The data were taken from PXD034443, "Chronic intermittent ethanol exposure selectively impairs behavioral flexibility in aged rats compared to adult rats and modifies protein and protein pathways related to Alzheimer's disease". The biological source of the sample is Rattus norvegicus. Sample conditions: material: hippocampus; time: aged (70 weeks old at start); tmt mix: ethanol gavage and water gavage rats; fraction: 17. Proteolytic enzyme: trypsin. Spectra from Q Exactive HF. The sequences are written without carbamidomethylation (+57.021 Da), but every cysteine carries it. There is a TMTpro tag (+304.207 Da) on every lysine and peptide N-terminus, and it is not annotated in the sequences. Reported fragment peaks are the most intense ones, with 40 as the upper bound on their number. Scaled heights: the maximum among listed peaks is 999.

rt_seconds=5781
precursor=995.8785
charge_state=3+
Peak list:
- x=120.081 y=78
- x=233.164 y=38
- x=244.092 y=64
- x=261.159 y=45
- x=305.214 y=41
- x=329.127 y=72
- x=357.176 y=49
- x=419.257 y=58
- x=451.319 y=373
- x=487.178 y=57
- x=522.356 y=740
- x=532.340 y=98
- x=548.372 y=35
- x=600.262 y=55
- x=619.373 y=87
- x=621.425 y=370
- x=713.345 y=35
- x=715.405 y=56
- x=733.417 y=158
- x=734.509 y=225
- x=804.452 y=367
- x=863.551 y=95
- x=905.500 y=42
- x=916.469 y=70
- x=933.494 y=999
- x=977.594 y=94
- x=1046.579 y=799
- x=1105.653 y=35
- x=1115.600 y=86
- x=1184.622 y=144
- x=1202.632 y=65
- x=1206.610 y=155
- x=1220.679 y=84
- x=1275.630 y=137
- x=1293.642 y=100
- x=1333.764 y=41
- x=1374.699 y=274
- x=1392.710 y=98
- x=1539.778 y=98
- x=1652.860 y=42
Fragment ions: 451.32: y1 +K, 522.36: y2 +A, 621.43: y3 +V, 734.51: y4 +L, 863.55: y5 +E, 977.59: y6 +N, 1105.65: y7 +Q, 1220.68: y8 +D, 1333.76: y9 +L, 419.26: b1 +N, 532.34: b2 +L, 619.37: b3 +S, 733.42: b4 +N, 804.45: b5 +A, 933.49: b6 +E, 1046.58: b7 +I, 1206.61: b8 +C, 1293.64: b9 +S, 1392.71: b10 +V, 1539.78: b11 +F, 1652.86: b12 +L, 715.41: b4-H2O, 916.47: b6-NH3, 1275.63: b9-H2O, 1374.70: b10-H2O, 905.50: a6, 233.16: FL-CO internal, 244.09: DQ internal, 261.16: FL internal, 357.18: LDQ internal, 487.18: DQNE internal, 120.08: imm(F), 305.21: whole tag
Sequences that fit:
1. NLSNAEICSVFLLDQNELVAK	high
PTMs: only the fixed ones
Intensity explained: 92%
Cleavages seen: 20 of 20
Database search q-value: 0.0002
Measured neutral mass: 2984.614 Da
Stretches of unproven order: none